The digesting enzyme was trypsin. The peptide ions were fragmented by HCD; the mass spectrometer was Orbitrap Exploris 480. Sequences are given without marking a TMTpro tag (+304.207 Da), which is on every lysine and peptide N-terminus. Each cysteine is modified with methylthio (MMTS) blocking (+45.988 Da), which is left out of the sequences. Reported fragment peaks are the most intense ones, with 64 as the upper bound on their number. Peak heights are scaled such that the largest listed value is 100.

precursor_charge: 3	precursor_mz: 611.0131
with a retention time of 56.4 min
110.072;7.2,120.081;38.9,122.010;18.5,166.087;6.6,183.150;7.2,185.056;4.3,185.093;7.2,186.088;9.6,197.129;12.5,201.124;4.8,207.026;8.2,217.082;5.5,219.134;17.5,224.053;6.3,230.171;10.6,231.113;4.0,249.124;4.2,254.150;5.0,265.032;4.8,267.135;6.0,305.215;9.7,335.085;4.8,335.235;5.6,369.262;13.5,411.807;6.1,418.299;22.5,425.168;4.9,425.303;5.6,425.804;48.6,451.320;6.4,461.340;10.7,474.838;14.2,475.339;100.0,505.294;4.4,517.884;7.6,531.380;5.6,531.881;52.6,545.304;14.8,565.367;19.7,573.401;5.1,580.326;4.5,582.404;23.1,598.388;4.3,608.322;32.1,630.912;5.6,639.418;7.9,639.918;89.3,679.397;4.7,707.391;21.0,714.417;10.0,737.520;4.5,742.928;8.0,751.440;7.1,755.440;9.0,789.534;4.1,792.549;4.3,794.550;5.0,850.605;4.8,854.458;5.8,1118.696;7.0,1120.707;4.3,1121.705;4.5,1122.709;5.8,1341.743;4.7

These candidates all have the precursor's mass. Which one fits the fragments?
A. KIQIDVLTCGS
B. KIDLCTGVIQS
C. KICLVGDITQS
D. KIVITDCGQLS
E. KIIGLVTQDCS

Select D (KIVITDCGQLS).

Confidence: 99%
Identified fragments:
186.088,internal-GQ
201.124,y2-H2O
207.026,internal-CG
217.082,internal-TD
219.134,y2
265.032,internal-DC
305.215,intact tag
335.085,internal-CGQ
369.262,b1 2+
425.804,b2 2+
475.339,b3 2+
531.881,b4 2+
573.401,b5-H2O 2+
582.404,b5 2+
630.912,b6-H2O 2+
639.918,b6 2+
714.417,b7 2+
737.520,b1
742.928,b8 2+
850.605,b2